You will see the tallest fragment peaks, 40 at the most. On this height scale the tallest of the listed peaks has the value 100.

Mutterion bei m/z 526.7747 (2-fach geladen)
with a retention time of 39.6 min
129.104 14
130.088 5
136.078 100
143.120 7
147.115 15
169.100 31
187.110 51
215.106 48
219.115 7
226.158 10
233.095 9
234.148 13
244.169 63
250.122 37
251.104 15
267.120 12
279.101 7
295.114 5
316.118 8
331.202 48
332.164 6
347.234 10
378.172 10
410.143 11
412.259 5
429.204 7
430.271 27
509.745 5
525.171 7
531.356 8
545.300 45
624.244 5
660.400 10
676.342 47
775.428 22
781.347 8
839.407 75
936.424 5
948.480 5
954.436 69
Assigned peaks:
- y1, 147.12
- y2, 234.15
- y3, 347.23
- y5, 531.36
- y6, 660.40
- y7, 775.43
- y1-H2O, 129.10
- y1-NH3, 130.09
- a2, 250.12
- internal DEA, 316.12
- internal DEAL, 429.20
- immonium Y, 136.08
Best candidate: NYDEALLSK
Posterior probability: 99%
Close rivals: n/a
Formula: C46H73N11O17; Error: +15.4 ppm; Intensity explained: 28%; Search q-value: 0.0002; Species: Carnobacterium maltaromaticum; Stretches of unproven order: N1-Y2, A5-L6
Probably co-isolated: VDYMDVSPK (2+, m/z 527.26): b2 215.11, y2 244.17, y3 331.20, b3 378.17, y4 430.27, y5 545.30, b5 624.24, y6 676.34, y7 839.41, y8 954.44

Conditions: Experimental condition: material: bacterial cells; medium: meat simulation medium; time: exponential growth phase. The proteins underwent trypsin digestion. Measured on Q Exactive HF-X (HCD).